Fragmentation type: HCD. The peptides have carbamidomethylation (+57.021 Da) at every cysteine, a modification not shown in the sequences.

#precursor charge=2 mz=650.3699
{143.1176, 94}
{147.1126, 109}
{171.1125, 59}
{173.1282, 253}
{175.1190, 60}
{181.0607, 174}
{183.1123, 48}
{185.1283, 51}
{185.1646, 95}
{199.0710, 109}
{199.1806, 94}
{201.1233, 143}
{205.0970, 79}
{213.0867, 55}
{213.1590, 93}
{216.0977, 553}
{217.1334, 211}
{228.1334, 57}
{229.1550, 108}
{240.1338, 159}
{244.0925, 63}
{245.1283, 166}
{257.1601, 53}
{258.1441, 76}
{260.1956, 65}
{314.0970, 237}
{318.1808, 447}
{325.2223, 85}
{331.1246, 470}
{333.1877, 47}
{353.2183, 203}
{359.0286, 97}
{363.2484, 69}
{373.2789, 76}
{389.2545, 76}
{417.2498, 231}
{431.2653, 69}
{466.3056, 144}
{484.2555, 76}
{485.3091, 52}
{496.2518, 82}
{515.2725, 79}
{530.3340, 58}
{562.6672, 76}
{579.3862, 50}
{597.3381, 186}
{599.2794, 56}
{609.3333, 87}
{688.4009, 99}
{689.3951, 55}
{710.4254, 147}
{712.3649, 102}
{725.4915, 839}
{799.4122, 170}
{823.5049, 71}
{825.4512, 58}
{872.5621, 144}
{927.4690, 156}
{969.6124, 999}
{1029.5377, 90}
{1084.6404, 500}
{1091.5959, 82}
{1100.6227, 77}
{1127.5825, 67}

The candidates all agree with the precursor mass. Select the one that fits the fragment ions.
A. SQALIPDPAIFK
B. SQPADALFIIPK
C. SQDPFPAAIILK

It is C, SQDPFPAAIILK.

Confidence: very strong
Fragment assignments: 147.1126: y1, 185.1283: internal AI, 199.0710: b2-NH3, 213.0867: internal DP, 216.0977: b2, 217.1334: internal PF-CO, 240.1338: internal PAA, 244.0925: internal QD, 245.1283: internal PF, 260.1956: y2, 314.0970: b3-NH3, 331.1246: b3, 353.2183: internal PAAI, 363.2484: y7 2+, 373.2789: y3, 466.3056: internal PAAII, 484.2555: internal PFPAA, 485.3091: y9 2+, 579.3862: internal PAAIIL, 597.3381: internal PFPAAI, 725.4915: y7, 872.5621: y8, 969.6124: y9, 1084.6404: y10